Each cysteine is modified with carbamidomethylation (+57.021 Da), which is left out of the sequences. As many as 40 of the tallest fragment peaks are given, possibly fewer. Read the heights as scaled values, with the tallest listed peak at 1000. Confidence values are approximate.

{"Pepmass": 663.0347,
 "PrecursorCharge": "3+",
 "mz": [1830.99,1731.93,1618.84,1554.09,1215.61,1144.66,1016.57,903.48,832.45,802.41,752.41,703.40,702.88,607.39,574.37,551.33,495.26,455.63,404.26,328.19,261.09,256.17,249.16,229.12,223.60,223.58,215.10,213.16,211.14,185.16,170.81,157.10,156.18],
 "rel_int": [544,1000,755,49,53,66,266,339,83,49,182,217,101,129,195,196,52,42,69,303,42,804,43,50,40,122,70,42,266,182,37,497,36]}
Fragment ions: 404.26 [y3], 574.37 [y5], 832.45 [y7], 903.48 [y8], 1016.57 [y9], 1144.66 [y10], 702.88 [y12^2], 752.41 [y13^2], 1618.84 [y14], 1731.93 [y15], 1830.99 [y16], 157.10 [b2], 256.17 [b3], 185.16 [int VL-CO], 213.16 [int VL], 215.10 [int DV], 229.12 [int LD], 261.09 [int ME], 328.19 [int VLD]
Call: GVVLDVMEKLAEEGIRTK - 0.99
Molecular formula: C86H151N23O28S
Calculated mass: 1986.0820 Da
Error: +0.2 ppm
Share of listed intensity explained: 81%
Bonds covered: 11 of 17
From protein: 2-oxoacid oxidoreductase (ferredoxin) (NVIE_029480, A0A060HUY1)
Position in protein: 544-561
Stretches of unproven order: G1-V2, M7-E8, G14-I15, R16-K18

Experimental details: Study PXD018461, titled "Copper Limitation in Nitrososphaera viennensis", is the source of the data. Sampled organism(s): Nitrososphaera viennensis EN76. The sample: strain: EN76; material: cells; treatment: copper limitation (TETA chelator); time: 13 days; extract: TRIzol protein extract. The digestion used trypsin. Recorded on Q Exactive Plus. Fragment m/z values are singly charged equivalents where a charge could be assigned, and as recorded otherwise.